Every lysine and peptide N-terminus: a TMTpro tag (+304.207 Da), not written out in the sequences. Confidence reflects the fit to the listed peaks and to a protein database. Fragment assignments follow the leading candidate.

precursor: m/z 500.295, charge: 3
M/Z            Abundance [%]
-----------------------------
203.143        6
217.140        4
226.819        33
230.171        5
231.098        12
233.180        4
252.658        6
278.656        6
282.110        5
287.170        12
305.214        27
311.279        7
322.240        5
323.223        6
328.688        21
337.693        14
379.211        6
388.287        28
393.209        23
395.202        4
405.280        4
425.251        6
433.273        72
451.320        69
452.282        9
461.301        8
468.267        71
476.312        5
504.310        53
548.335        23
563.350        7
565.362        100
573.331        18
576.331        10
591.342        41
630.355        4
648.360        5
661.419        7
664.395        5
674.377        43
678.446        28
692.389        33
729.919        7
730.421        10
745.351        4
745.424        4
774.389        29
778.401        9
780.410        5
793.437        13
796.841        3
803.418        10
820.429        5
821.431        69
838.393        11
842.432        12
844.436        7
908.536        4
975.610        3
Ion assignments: [(231.098, "internal-TE"), (305.214, "intact tag"), (405.280, "a1"), (433.273, "b1"), (451.320, "y1"), (476.312, "a2"), (504.310, "b2"), (548.335, "y2-NH3"), (563.350, "a3"), (565.362, "y2"), (573.331, "b3-H2O"), (591.342, "b3"), (661.419, "y3-NH3"), (664.395, "a4"), (674.377, "b4-H2O"), (678.446, "y3"), (692.389, "b4"), (793.437, "a5"), (803.418, "b5-H2O"), (821.431, "b5"), (908.536, "y5")]
Sequence: QASTELNK [0.99]
Chemical formula: C52[13C]14H113N13[15N]4O21
Intensity explained: 61%
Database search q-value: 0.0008
Order not fixed by the main ion series: none

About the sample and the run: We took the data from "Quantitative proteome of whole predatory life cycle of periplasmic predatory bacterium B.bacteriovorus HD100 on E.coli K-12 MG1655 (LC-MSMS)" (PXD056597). Sample species: Bdellovibrio bacteriovorus HD100. Recorded for this sample: strain: HD100 and K-12 MG1655; material: cell pellet; genotype: wild type; medium: Ca/HEPES buffer. Enzyme: trypsin. Measured on Orbitrap Fusion Lumos.